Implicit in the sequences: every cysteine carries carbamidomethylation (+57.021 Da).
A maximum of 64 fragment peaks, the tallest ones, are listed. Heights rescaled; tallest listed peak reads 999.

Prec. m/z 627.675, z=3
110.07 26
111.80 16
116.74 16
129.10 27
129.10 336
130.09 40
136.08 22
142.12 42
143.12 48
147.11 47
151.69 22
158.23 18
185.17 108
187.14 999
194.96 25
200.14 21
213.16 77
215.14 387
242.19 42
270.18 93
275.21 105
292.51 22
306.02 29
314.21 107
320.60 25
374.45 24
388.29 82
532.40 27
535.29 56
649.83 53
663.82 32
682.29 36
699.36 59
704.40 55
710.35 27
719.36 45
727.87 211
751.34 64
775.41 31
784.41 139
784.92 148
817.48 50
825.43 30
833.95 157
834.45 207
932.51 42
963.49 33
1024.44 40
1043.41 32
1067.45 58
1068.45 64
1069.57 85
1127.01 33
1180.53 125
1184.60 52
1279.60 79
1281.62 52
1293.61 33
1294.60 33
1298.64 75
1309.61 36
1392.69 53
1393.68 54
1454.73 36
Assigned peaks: no ion series assigned
Best match: no reliable match
Measured neutral mass: 1880.003 Da

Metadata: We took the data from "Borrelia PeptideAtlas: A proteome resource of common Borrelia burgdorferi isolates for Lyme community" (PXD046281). Sample organism: Borreliella burgdorferi.